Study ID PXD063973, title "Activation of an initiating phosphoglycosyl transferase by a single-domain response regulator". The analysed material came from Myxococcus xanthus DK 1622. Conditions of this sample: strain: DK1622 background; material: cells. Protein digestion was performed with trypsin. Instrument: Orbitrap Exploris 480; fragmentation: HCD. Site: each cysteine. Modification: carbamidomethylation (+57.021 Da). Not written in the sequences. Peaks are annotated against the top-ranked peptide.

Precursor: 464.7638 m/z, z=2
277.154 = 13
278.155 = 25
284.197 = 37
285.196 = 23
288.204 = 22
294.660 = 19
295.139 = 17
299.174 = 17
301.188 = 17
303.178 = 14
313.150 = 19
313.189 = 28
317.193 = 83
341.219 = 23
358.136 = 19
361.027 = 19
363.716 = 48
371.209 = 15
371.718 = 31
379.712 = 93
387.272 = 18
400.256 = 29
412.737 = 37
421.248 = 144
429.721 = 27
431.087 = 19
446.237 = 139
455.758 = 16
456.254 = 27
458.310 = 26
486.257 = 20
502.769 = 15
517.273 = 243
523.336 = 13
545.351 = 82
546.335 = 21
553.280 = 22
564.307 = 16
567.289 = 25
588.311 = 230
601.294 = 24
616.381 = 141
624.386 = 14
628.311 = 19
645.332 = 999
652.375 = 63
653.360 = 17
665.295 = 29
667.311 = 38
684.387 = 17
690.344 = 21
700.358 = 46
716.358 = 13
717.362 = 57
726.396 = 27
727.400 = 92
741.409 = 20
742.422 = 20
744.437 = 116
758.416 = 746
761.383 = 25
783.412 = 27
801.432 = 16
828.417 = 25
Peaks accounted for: [(317.19, "y3 +AAR"), (446.24, "y4 +E"), (517.27, "y5 +A"), (588.31, "y6 +A"), (294.66, "y6²⁺"), (645.33, "y7 +G"), (758.42, "y8 +L"), (379.71, "y8²⁺"), (284.20, "b3 +AVL"), (341.22, "b4 +G"), (628.31, "y7-NH3"), (455.76, "precursor-H2O²⁺"), (456.25, "precursor-NH3²⁺"), (313.19, "internal-LGAA")]
What it could be:
  AVLGAAEAAR (0.99)
Calculated mass: 927.5138 Da; Error: -0.8 ppm; Intensity explained: 62%; Backbone bonds with an ion: 6 of 9; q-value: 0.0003; Species: Myxococcus xanthus; Neutral mass: 927.513 Da; Order not fixed by the main ion series: A1-V2, A8-R10